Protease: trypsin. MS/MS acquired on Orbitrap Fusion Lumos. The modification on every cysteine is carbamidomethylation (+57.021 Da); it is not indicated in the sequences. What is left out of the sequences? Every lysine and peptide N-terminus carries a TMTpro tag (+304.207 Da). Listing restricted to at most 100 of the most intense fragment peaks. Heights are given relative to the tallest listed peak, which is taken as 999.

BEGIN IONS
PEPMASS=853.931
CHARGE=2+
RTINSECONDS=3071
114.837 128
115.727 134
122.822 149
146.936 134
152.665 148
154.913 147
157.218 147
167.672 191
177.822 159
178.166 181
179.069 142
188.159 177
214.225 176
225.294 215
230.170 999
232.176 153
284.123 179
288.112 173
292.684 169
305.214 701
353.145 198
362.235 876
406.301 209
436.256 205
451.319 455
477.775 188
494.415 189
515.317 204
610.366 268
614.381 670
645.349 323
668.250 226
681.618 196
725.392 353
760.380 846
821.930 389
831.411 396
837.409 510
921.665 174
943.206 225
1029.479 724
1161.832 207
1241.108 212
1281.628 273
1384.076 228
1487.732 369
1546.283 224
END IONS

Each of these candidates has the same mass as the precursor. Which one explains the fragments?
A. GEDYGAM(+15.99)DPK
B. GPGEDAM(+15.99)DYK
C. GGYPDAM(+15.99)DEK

B, i.e. GPGEDAM(+15.99)DYK.

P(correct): 99%
Fragment assignments: 284.12 internal PGE, 305.21 cleaved tag, 362.24 b(1), 451.32 y(1), 614.38 y(2), 645.35 b(4), 760.38 b(5), 821.93 precursor-CH4SO(2+), 831.41 b(6), 1029.48 b(8)-CH4SO, 1281.63 y(9)-CH4SO